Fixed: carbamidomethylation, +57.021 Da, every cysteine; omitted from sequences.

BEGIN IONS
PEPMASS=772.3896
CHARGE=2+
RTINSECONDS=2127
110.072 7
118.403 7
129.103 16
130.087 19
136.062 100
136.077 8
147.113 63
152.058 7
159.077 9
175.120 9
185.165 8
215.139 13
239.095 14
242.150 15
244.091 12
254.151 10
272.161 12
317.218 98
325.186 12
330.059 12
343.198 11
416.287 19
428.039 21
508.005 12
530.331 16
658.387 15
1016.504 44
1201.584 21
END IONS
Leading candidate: AGLTGQNEDQNVGIK
Posterior probability: 99%
Modified residues: none | Elemental formula: C63H106N20O25 | Calculated mass: 1542.7638 Da | Intensity explained: 66% | Bond coverage: 8 of 14 | Neutral mass: 1542.765 Da | Residues the ladder does not order: A1-L3, G5-Q6, N7-D9, G13-I14
Fragment assignments: 129.103: y1-H2O, 130.087: y1-NH3, 147.113: y1, 159.077: TG internal, 215.139: LT internal, 242.150: b3, 244.091: NE internal, 254.151: GLT-H2O internal, 272.161: GLT internal, 317.218: y3, 325.186: b4-H2O, 343.198: b4, 416.287: y4, 530.331: y5, 658.387: y6, 1016.504: y9, 1201.584: y11

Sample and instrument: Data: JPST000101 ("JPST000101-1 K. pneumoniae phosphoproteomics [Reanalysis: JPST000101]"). Organism(s): Klebsiella pneumoniae. Sample details: extract: phosphopeptide enrichment. The digest was prepared with trypsin. Acquired on TripleTOF 5600.